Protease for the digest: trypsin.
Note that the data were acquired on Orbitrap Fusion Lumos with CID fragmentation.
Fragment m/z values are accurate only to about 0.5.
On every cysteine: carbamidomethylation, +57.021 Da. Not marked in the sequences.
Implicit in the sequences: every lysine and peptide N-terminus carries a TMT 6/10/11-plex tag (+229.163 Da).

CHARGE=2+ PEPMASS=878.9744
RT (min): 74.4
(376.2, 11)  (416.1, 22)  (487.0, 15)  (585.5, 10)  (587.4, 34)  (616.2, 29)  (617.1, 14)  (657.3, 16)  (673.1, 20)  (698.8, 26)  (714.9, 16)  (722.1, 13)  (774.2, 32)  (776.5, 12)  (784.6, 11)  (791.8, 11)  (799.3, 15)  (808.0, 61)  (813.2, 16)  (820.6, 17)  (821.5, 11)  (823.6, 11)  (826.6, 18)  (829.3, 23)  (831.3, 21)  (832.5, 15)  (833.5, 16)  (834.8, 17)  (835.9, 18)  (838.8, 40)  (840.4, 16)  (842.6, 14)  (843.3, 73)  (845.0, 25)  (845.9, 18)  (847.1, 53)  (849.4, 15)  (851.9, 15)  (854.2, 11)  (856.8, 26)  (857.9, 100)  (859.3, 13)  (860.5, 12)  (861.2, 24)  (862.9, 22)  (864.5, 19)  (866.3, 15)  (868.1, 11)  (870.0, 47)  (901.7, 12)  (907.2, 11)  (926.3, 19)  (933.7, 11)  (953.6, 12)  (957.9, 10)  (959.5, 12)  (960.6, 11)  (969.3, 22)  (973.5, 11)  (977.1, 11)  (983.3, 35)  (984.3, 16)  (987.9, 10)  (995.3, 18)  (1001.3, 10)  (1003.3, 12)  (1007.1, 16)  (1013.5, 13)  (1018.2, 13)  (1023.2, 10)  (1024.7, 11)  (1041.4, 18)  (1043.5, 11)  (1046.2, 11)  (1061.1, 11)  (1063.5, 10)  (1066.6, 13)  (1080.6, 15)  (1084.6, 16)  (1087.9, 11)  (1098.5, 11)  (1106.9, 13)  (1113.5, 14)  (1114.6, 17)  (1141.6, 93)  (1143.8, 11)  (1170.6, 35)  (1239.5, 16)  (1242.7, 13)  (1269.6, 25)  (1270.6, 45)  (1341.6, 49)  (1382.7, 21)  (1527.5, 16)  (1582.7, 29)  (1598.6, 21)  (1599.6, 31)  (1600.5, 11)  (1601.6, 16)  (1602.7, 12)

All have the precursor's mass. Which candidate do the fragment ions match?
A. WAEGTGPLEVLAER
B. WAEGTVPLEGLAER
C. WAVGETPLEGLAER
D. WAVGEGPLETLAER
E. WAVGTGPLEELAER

WAEGTGPLEVLAER (A). How many b and y ions match? 19 for A, 13 for B, 8 for C, 11 for D and 11 for E.

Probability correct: 0.99
Fragment assignments: 416.1 [b1], 487.0 [b2], 587.4 [y5], 616.2 [b3], 617.1 [b3+i], 673.1 [b4], 774.2 [b5], 813.2 [b6-18], 829.3 [y7], 831.3 [b6], 870.0 [p-18^2], 926.3 [y8], 983.3 [y9], 984.3 [y9+i], 1041.4 [b8], 1084.6 [y10], 1141.6 [y11], 1170.6 [b9], 1269.6 [b10], 1270.6 [y12], 1341.6 [y13], 1382.7 [b11], 1582.7 [b13]